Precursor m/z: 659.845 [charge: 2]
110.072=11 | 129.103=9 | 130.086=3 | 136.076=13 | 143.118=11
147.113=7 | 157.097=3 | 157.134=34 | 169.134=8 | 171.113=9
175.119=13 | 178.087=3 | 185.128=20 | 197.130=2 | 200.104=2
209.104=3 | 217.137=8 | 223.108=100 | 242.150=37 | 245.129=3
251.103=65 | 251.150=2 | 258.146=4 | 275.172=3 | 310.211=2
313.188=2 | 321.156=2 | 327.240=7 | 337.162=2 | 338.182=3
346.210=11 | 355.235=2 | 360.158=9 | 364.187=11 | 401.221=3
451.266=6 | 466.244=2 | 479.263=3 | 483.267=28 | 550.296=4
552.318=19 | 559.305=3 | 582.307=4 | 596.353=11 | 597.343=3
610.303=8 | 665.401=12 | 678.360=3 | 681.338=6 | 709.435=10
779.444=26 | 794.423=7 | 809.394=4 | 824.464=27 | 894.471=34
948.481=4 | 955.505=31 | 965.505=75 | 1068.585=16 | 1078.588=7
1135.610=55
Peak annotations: y_1 +K = 147.113, y_2 +Q = 275.172, y_3 +A = 346.210, y_4 +H = 483.267, y_5 +L = 596.353, y_6 +L = 709.435, y_7 +D = 824.464, y_8 +M = 955.505, y_9 +L = 1068.585, b_2 +SY = 251.103, b_3 +L = 364.187, y_1-H2O = 129.103, y_1-NH3 = 130.086, y_2-NH3 = 258.146, y_4-NH3 = 466.244, a_2 = 223.108, internal AQ = 200.104, internal HA = 209.104, internal LH = 251.150, internal HAQ = 337.162, internal LMD = 360.158, internal DLLH = 479.263, imm H = 110.072, imm Y = 136.076
Peptide call: SYLMDLLHAQK (confident, 99%)
Formula: C59H95N15O17S | Explained intensity: 46% | Bonds covered: 9 of 10 | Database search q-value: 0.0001

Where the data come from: Protein digestion was performed with trypsin. Source instrument: Q Exactive.